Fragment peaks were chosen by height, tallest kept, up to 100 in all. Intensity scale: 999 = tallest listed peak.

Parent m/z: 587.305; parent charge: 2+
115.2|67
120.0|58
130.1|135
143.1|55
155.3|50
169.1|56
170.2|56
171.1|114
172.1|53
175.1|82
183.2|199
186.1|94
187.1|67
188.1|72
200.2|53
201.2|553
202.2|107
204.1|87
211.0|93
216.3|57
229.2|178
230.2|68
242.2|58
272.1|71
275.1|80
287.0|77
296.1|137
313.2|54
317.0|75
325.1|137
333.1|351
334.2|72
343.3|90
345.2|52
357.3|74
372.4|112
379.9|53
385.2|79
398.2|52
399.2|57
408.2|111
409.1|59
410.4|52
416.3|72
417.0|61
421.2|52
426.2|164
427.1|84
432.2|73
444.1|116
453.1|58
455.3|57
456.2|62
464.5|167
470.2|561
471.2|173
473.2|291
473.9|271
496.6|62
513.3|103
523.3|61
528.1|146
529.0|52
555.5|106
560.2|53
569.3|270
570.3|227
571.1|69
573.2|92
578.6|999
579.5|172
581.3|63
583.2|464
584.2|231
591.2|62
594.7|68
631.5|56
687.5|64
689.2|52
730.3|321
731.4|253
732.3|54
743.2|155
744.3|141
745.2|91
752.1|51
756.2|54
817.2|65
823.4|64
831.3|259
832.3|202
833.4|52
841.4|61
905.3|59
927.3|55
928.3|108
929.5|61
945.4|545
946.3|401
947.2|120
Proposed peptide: EVNTFIHGTR (0.99)
Elemental formula: C51H80N16O16
Monoisotopic mass: 1172.5938 Da
Backbone bonds with an ion: 7 of 9
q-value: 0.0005
Neutral mass: 1172.595 Da
Order not shown by the fragments: E1-V2, G8-T9
Marked peaks: 120.0 F immonium, 175.1 y1+, 201.2 a2+, 211.0 b2-H2O+, 229.2 b2+, 325.1 b3-H2O+, 333.1 y3+, 426.2 b4-H2O+, 444.1 b4+, 453.1 y4-NH3+, 470.2 y4+, 471.2 y4+ M+1, 473.2 y8++, 573.2 b5-H2O+, 578.6 p-H2O++, 583.2 y5+, 584.2 y5+ M+1, 591.2 b5+, 730.3 y6+, 823.4 b7-H2O+, 831.3 y7+, 841.4 b7+, 945.4 y8+, 946.3 y8+ M+1

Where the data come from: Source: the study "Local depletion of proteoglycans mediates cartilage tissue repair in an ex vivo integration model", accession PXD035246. Organism(s): Sus scrofa domesticus. The peptides come from proteins digested with trypsin. MS/MS on Orbitrap Fusion Lumos, fragmentation by HCD. Fragments were measured at unit resolution, so match them within 0.5 m/z.